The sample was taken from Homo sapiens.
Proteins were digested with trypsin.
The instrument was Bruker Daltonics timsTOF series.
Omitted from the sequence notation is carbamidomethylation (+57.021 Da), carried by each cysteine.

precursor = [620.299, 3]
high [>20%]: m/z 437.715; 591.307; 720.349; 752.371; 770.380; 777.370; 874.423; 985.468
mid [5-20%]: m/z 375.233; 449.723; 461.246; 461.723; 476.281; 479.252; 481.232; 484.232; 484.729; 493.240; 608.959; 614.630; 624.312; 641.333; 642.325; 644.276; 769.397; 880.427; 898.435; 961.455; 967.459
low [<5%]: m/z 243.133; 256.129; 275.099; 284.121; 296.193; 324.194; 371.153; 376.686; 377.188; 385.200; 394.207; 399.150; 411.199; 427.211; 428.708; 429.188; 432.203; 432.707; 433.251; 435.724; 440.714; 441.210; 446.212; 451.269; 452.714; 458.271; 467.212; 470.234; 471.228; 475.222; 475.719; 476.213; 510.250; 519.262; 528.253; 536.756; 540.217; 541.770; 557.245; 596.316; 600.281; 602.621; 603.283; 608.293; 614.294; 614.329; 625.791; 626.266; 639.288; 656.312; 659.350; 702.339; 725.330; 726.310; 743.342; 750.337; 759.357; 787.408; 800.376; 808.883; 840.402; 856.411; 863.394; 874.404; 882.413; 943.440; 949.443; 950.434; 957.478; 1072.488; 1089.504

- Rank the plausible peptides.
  {"ELVHYQQSPGEDTSLR": 0.99}

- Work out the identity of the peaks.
  y(8) at 874.423, y(8)(2+) at 437.715, y(7) at 777.370, y(5) at 591.307, b(6) at 770.380, b(8) at 985.468, y(6) at 720.349, b(6)-H2O at 752.371, y(9) at 961.455, b(7) at 898.435, b(8)-H2O at 967.459, y(4) at 476.281, b(5) at 642.325, b(5)-H2O at 624.312, b(8)(2+) at 493.240, b(7)-H2O at 880.427, parent-NH3(3+) at 614.630, b(8)-NH3(2+) at 484.729, b(7)(2+) at 449.723, b(8)-H2O(2+) at 484.232, b(4)-H2O at 461.246, y(9)(2+) at 481.232, y(3) at 375.233, parent-H2O(3+) at 614.294, int. HYQ at 429.188, y(8)-H2O(2+) at 428.708, b(7)-H2O(2+) at 440.714, y(8)-H2O at 856.411, b(7)-NH3(2+) at 441.210, int. VHYQ at 528.253, int. HYQQ at 557.245, int. PGED at 399.150, y(6)-H2O at 702.339, int. PGE at 284.121, y(14)(2+) at 808.883, a(5) at 614.329, a(8) at 957.478, int. SPGE at 371.153, b(6)-H2O(2+) at 376.686, b(2) at 243.133, b(3)-H2O at 324.194, y(10)-NH3 at 1072.488, y(11)-H2O(2+) at 600.281, y(14)-NH3(2+) at 800.376, y(4)-H2O at 458.271, y(10) at 1089.504, y(9)-H2O at 943.440, b(9)(2+) at 541.770, b(11)-H2O(2+) at 625.791